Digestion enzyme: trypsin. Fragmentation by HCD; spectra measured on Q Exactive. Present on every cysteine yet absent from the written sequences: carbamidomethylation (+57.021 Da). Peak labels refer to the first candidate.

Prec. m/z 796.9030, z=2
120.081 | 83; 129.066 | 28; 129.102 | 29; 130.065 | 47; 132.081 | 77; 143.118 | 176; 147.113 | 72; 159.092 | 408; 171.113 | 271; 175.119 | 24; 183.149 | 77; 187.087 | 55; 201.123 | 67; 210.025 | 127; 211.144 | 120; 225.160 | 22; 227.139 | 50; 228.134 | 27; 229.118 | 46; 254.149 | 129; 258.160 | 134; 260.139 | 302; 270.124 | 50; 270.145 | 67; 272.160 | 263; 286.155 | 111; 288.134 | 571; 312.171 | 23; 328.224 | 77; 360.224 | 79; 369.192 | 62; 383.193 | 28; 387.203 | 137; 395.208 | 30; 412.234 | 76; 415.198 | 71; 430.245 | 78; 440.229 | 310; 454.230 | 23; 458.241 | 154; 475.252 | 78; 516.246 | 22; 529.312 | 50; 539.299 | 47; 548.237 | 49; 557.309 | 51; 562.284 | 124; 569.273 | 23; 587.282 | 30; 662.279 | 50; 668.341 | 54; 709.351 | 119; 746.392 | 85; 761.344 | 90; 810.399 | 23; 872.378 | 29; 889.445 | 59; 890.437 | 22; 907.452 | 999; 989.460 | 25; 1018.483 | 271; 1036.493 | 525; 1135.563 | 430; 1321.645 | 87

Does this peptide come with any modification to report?
No modification to report.

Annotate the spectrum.
- y1, 147.113
- y3, 360.224
- y4, 475.252
- y5, 562.284
- y6, 709.351
- y7, 810.399
- y8, 907.452
- y8^2, 454.230
- y9, 1036.493
- y10, 1135.563
- y11, 1321.645
- b2, 171.113
- b3, 272.160
- b4, 458.241
- b5, 557.309
- y1-H2O, 129.102
- y8-H2O, 889.445
- y9-H2O, 1018.483
- b3-H2O, 254.149
- b4-H2O, 440.229
- b5-H2O, 539.299
- b6-H2O, 668.341
- a2, 143.118
- a4, 430.245
- a5, 529.312
- int VT, 201.123
- int VE, 229.118
- int WV-CO, 258.160
- int TW-CO, 260.139
- int TW-H2O, 270.124
- int WV, 286.155
- int TW, 288.134
- int VTW-H2O, 369.192
- int VTW, 387.203
- int WVE, 415.198
- int TWVE, 516.246
- int PTFSD, 548.237
- int PTFSDN, 662.279
- Imm-F, 120.081
- Imm-W, 159.092

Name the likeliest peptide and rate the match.
1. AVTWVEPTFSDNVK (99%)

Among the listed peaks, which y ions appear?
y1, y3, y4, y5, y6, y7, y8, y9, y10 and y11.

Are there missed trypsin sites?
None were missed.